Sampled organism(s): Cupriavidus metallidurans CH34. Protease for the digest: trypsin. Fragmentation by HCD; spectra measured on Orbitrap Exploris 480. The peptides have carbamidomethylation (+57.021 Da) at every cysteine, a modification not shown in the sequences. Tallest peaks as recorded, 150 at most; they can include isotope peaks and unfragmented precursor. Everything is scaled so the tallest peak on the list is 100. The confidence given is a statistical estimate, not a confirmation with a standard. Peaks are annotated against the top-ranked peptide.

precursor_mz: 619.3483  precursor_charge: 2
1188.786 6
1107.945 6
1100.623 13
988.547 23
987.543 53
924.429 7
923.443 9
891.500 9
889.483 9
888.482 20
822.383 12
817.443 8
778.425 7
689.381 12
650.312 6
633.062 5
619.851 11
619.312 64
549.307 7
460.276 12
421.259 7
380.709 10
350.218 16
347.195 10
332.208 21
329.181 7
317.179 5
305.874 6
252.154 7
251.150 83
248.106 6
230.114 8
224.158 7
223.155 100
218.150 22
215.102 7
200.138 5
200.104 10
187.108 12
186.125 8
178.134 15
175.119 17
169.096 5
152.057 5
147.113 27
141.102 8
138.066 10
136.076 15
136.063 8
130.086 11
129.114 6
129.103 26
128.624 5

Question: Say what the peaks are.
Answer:
mz,ion
147.11,y1
218.15,y2
347.20,y3
460.28,y4
689.38,y6
817.44,y7
888.48,y8
987.54,y9
1100.62,y10
251.15,b2
350.22,b3
421.26,b4
549.31,b5
778.43,b7
891.50,b8
129.10,y1-H2O
130.09,y1-NH3
200.14,y2-H2O
329.18,y3-H2O
332.21,b3-H2O
380.71,b7-H2O++
223.16,a2
200.10,int(AQ)
230.11,int(QT)
224.16,a2 13C
252.15,b2 13C
889.48,y8 13C
988.55,y9 13C

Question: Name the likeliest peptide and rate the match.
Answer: HLVAQTQLEAK
Posterior probability: 0.99
Alternatives: none close

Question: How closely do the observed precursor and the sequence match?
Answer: Theoretical m/z 619.3486; mass error -0.5 ppm.

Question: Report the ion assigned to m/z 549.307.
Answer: mz=549.307; ion=b5; description=the first 5 residues (HLVAQ), charge 1+

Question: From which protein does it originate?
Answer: Histone-like DNA-binding protein (Rmet_4742, Q1LE22), residues 141 to 151.

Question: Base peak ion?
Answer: That peak, m/z 223.155, is a2: the first 2 residues (HL), charge 1+, minus CO.